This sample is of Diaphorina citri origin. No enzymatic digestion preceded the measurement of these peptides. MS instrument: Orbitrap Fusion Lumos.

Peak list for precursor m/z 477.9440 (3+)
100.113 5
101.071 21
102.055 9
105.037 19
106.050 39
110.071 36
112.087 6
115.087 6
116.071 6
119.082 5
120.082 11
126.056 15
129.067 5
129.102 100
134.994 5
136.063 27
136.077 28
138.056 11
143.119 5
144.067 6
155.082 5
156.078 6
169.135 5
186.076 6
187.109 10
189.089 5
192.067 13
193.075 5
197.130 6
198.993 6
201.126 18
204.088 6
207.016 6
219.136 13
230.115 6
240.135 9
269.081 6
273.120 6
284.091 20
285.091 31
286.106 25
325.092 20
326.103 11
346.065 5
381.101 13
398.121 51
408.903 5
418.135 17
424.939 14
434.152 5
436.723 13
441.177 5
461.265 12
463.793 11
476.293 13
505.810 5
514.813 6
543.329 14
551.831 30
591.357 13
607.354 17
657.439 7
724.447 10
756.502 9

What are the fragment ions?
y1 +S 106.050
y2 +L 219.136
b2 +TS 189.089
b6 657.439
b7 +V 756.502
b10++ +ANS 514.813
b11++ +G 543.329
b12++ +Q 607.354
y2-H2O 201.126
b10-H2O++ 505.810
imm(Q) 101.071

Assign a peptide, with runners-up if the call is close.
TSKKIVVANSGQLS
Reliability: very strong, 99%
Next best: n/a

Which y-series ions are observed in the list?
y1 and y2.